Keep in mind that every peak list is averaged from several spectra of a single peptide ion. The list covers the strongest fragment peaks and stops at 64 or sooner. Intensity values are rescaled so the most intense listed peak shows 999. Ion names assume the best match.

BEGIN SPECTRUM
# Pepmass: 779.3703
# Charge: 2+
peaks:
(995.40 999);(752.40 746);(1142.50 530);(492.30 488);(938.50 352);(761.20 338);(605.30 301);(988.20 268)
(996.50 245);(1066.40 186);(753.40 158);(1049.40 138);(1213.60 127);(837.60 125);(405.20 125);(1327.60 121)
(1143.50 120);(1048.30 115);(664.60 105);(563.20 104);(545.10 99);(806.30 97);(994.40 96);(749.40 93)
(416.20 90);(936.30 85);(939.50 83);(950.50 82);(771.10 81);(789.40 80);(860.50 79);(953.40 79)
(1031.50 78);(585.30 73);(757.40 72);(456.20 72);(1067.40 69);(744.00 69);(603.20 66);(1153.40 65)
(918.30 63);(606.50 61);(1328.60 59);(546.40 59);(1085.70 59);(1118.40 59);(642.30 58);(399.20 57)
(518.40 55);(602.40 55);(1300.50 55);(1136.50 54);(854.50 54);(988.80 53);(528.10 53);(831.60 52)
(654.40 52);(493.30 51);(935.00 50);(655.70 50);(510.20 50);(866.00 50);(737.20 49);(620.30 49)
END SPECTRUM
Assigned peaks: y8 995.40 | y6 752.40 | y9 1142.50 | y4 492.30 | y7 938.50 | y5 605.30 | y8 isotope 996.50 | b9 1066.40 | y6 isotope 753.40 | b9-NH3 1049.40 | y10 1213.60 | y3 405.20 | y11 1327.60 | y9 isotope 1143.50 | y11++ 664.60 | b5 563.20 | b5-H2O 545.10 | b7 806.30 | b4 416.20 | b8-NH3 936.30 | y7 isotope 939.50 | p-NH3++ 771.10 | b8 953.40 | b9 isotope 1067.40 | b6-NH3 603.20 | b10 1153.40 | y11 isotope 1328.60 | b4-NH3 399.20 | b10-NH3 1136.50 | y4 isotope 493.30 | b6 620.30
Putative peptide: TENAFGWFLSTER 99%
Mods: none
Theoretical neutral mass: 1556.7260 Da
Share of listed intensity explained: 69%
Bonds covered: 9 of 12
Order taken from the database: T1-E2, T11-R13

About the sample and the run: The sample was prepared from Schizosaccharomyces pombe. Fragmentation = CID. Fragment m/z values are accurate only to about 0.5.